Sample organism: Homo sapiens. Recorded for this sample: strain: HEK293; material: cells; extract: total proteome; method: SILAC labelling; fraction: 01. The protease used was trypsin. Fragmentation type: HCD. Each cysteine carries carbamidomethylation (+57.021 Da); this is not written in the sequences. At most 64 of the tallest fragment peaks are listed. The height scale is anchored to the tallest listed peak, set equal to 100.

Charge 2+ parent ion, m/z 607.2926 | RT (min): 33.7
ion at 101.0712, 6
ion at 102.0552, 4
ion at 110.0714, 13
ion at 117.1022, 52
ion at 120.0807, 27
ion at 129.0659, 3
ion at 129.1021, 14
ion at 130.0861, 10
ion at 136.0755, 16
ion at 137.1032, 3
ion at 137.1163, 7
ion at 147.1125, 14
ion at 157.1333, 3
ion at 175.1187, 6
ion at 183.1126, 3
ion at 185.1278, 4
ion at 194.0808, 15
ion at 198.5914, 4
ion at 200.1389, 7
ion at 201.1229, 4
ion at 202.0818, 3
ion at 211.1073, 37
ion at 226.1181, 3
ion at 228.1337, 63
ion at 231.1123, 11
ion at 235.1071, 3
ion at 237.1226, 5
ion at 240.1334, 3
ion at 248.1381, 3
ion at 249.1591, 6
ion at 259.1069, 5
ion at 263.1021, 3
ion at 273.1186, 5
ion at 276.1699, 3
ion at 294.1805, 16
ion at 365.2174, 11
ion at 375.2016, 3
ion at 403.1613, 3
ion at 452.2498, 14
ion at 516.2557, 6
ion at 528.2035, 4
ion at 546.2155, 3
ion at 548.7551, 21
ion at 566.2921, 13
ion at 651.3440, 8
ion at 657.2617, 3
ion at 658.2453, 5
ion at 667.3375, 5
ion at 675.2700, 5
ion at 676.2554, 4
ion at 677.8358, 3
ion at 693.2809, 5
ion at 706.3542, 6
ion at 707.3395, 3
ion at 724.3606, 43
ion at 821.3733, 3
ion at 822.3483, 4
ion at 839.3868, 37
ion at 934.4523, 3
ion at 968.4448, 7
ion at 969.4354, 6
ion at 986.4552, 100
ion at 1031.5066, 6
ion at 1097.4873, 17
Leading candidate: VQFDGTNSAFK
Probability: 0.99
Calculated mass: 1212.5775 Da; Mass error: -5.6 ppm; Matched intensity: 68%; Bond coverage: 9 of 10; Organism: Homo sapiens; Precursor neutral mass: 1212.571 Da; Residues the ladder does not order: V1-Q2
Peaks accounted for: y1 = 147.1125, y2 = 294.1805, y3 = 365.2174, y4 = 452.2498, y5 = 566.2921, y6 = 667.3375, y7 = 724.3606, y8 = 839.3868, y9 = 986.4552, b2 = 228.1337, b3 = 375.2016, y1-H2O = 129.1021, y1-NH3 = 130.0861, y2-H2O = 276.1699, y7-H2O = 706.3542, y7-NH3 = 707.3395, y8-H2O = 821.3733, y9-H2O = 968.4448, y9-NH3 = 969.4354, y10-NH3 = 1097.4873, y10-H2O++ = 548.7551, b2-NH3 = 211.1073, a2 = 200.1389, int NS = 202.0818, int FD-CO = 235.1071, int FD = 263.1021, int GTN = 273.1186, imm. Q = 101.0712, imm. F = 120.0807